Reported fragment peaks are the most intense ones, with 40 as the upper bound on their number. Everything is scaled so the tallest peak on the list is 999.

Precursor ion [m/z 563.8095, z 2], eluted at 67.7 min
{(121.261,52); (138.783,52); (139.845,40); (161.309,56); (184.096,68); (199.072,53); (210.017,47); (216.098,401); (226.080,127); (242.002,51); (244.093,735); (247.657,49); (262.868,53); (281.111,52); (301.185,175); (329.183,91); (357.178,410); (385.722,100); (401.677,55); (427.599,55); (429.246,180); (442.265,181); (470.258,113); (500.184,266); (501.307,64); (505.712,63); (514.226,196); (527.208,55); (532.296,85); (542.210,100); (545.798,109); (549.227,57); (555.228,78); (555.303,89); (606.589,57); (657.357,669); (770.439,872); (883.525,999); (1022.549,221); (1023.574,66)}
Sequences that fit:
#1 NELIK[Succinyl]QGPK: almost certain, 99%
Modifications: succinylation on K5 | Molecular formula: C49H83N13O17 | Matched intensity: 71% | Bonds covered: 5 of 8 | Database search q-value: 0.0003 | Protein match: ARS-binding factor 2, mitochondrial (ABF2, Q02486) | Taxon: Saccharomyces cerevisiae | Measured neutral mass: 1125.604 Da
Explained peaks: 216.098 [a2], 226.080 [b2-H2O], 244.093 [b2], 301.185 [y3], 329.183 [y5++], 357.178 [b3], 385.722 [y6++], 429.246 [y4], 442.265 [y7++], 470.258 [b4], 555.303 [p-NH3++], 657.357 [y5], 770.439 [y6], 883.525 [y7]

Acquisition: Sample organism: Saccharomyces cerevisiae. Sample conditions: material: mitochondria (mitoplasts); genotype: wild type; extract: anti-succinyllysine enrichment. Digestion: trypsin. The measurements used LTQ Orbitrap Elite as the mass spectrometer and HCD for fragmentation.